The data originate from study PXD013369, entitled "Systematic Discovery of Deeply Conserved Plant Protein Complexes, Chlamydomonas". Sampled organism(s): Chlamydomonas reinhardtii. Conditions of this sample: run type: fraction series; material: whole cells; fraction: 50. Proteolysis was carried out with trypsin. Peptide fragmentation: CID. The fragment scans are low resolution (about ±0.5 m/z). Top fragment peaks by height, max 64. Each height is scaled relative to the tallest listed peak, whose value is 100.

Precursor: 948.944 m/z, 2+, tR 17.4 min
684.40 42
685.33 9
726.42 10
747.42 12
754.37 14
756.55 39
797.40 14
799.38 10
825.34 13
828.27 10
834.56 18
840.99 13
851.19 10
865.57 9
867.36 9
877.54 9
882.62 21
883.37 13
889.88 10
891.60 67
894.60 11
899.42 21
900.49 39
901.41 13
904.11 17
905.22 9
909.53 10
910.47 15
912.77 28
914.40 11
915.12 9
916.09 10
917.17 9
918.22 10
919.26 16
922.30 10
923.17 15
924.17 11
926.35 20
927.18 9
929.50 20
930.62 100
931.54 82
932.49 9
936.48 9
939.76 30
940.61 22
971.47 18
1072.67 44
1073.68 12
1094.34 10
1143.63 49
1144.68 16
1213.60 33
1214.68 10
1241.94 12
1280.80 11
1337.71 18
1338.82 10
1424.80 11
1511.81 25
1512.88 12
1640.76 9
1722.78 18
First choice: DNGVSSGHATATDATSIHR
Posterior probability: 99%
Modified residues: none
Explained intensity: 48%
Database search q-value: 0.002
Protein: Heat shock protein 90B (HSP90B, A0A220IUF1)
Protein's organism: Chlamydomonas reinhardtii
Specificity: one end was not made by the enzyme
Stretches of unproven order: G3-V4, A14-H18
Ions assigned:
684.40 → y6
685.33 → y6 iso1
726.42 → a8
754.37 → b8
756.55 → y15^2
799.38 → y7
825.34 → b9
834.56 → y17^2
891.60 → y18^2
900.49 → y8
901.41 → y8 iso1
926.35 → b10
927.18 → b10 iso1
971.47 → y9
1072.67 → y10
1073.68 → y10 iso1
1143.63 → y11
1144.68 → y11 iso1
1213.60 → b13
1214.68 → b13 iso1
1280.80 → y12
1337.71 → y13
1338.82 → y13 iso1
1424.80 → y14
1511.81 → y15
1512.88 → y15 iso1
1722.78 → b18